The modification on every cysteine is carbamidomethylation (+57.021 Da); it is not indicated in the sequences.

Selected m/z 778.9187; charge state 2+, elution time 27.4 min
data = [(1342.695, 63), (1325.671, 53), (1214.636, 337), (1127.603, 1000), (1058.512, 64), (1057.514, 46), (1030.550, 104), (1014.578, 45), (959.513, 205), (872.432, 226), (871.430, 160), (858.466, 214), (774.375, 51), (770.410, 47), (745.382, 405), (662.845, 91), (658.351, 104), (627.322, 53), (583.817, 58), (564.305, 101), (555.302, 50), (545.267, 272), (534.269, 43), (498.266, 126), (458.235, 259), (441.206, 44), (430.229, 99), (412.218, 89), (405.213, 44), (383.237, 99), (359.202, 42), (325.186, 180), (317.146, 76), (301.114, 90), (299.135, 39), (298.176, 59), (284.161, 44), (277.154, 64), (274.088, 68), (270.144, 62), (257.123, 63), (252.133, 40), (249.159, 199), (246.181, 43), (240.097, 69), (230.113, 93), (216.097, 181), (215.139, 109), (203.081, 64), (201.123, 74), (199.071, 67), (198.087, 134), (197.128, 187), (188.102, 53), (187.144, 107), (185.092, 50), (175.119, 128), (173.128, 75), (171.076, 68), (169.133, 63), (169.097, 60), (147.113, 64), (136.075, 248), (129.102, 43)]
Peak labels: 175.119 -> y1 +R, 458.235 -> y4 +PGE, 545.267 -> y5 +S, 658.351 -> y6 +L, 745.382 -> y7 +S, 858.466 -> y8 +L, 959.513 -> y9 +T, 1030.550 -> y10 +A, 1127.603 -> y11 +P, 564.305 -> y11++, 1214.636 -> y12 +S, 1342.695 -> y13 +Q, 215.139 -> b2 +LT, 430.229 -> b4 +QS, 441.206 -> y4-NH3, 555.302 -> y11-H2O++, 1325.671 -> y13-NH3, 662.845 -> y13-H2O++, 197.128 -> b2-H2O, 325.186 -> b3-H2O, 412.218 -> b4-H2O, 187.144 -> a2, 770.410 -> precursor-NH3++, 169.097 -> internal PA, 173.128 -> internal LS-CO, 185.092 -> internal SP, 188.102 -> internal QS-CO, 198.087 -> internal QS-H2O, 201.123 -> internal LS, 216.097 -> internal QS, 230.113 -> internal TQ, 252.133 -> internal PAT-H2O, 270.144 -> internal PAT, 298.176 -> internal LSP, 299.135 -> internal TQS-H2O, 317.146 -> internal TQS
Top hit: LTQSPATLSLSPGER
Certainty: 99%
PTMs: none
Elemental formula: C66H113N19O24
Explained intensity: 69%
Bond coverage: 11 of 14
Measured neutral mass: 1555.823 Da

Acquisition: The sample was sourced from Homo sapiens. Recorded for this sample: material: urine; clinical group: healthy; extract: protein fraction (ultrafiltration retentate, digested); fraction: fraction 3-5; method: LC-MS/MS, Q Exactive. MS/MS fragmentation: HCD.